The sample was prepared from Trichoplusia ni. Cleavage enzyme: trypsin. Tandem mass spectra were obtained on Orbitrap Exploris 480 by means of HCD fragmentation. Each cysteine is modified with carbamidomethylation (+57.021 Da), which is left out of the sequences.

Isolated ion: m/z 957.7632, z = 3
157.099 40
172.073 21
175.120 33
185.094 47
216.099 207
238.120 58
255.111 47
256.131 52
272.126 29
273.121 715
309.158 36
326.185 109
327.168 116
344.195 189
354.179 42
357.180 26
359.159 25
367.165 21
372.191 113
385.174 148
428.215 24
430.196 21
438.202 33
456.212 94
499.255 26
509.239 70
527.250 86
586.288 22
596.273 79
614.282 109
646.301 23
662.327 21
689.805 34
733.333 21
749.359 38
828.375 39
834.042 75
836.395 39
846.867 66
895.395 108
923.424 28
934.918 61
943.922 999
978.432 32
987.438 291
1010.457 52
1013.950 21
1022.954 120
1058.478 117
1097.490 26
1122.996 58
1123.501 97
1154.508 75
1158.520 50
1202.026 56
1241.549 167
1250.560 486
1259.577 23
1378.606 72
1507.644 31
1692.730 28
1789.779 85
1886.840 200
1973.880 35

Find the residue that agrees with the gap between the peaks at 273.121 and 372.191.
The distance between the peaks is 99.070, which fits the residue mass of valine (V), 99.068.

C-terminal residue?
Arginine (R).

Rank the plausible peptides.
TNGVPSAEAASPPGGAEHSGSSSSSGGSASGAR
Probability: 99%

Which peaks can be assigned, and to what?
175.120 = y1 | 662.327 = y8 | 749.359 = y9 | 836.395 = y10 | 923.424 = y11 | 1010.457 = y12 | 1097.490 = y13 | 1154.508 = y14 | 1241.549 = y15 | 1378.606 = y16 | 689.805 = y16^2+ | 1507.644 = y17 | 1692.730 = y20 | 846.867 = y20^2+ | 1789.779 = y21 | 895.395 = y21^2+ | 1886.840 = y22 | 943.922 = y22^2+ | 1973.880 = y23 | 987.438 = y23^2+ | 1022.954 = y24^2+ | 1058.478 = y25^2+ | 1122.996 = y26^2+ | 1158.520 = y27^2+ | 1202.026 = y28^2+ | 1250.560 = y29^2+ | 216.099 = b2 | 273.121 = b3 | 372.191 = b4 | 934.918 = y22-H2O^2+ | 978.432 = y23-H2O^2+ | 1013.950 = y24-H2O^2+ | 255.111 = b3-H2O | 354.179 = b4-H2O | 344.195 = a4 | 157.099 = internal GV | 172.073 = internal NG | 185.094 = internal PS | 238.120 = internal PSA-H2O | 256.131 = internal PSA | 272.126 = internal AEA | 309.158 = internal PPGG | 327.168 = internal AASP | 359.159 = internal SAEA | 385.174 = internal PSAE | 456.212 = internal PSAEA | 509.239 = internal PPGGAE | 527.250 = internal PSAEAA | 1123.501 = y26^2+ isotope

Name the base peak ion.
m/z 943.922 is identified as y22^2+, representing the last 22 residues (PPGGAEHSGSSSSSGGSASGAR), charge 2+.

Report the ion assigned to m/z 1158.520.
mz=1158.520; ion=y27^2+; description=the last 27 residues (AEAASPPGGAEHSGSSSSSGGSASGAR), charge 2+